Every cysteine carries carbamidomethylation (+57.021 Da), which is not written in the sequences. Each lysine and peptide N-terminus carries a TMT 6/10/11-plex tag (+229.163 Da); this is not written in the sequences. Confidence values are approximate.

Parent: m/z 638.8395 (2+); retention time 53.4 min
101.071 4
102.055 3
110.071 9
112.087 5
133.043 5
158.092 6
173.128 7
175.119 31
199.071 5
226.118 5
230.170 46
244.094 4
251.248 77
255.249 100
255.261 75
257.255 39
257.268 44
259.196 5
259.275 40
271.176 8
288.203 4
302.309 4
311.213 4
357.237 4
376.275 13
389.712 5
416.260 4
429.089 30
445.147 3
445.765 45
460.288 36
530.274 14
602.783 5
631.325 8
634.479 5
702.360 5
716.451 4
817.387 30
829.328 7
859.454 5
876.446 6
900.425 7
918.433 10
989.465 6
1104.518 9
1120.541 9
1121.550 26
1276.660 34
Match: GNETADTALR (very strong, 99%)
Share of listed intensity explained: 31%; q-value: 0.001; Precursor neutral mass: 1275.664 Da; Cleavage: one end was not made by the enzyme
Annotated peaks: 102.055 imm. E, 112.087 imm. R-17, 158.092 y1-17, 175.119 y1, 230.170 tag ion, 259.196 a1, 271.176 y2-17, 288.203 y2, 460.288 y4, 530.274 b3, 631.325 b4, 702.360 b5, 817.387 b6, 876.446 y8, 900.425 b7-18, 918.433 b7, 989.465 b8, 1276.660 p

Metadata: Source organism: Cyprinodon variegatus. Experimental condition: run type: fraction series; material: liver; sex: male; TMT mix: 5 ethinyl estradiol 100 ng/L pools and 5 solvent control (DMSO) pools; time: 7 days exposure. For digestion, trypsin was used. Mass spectrometer: LTQ Orbitrap Elite.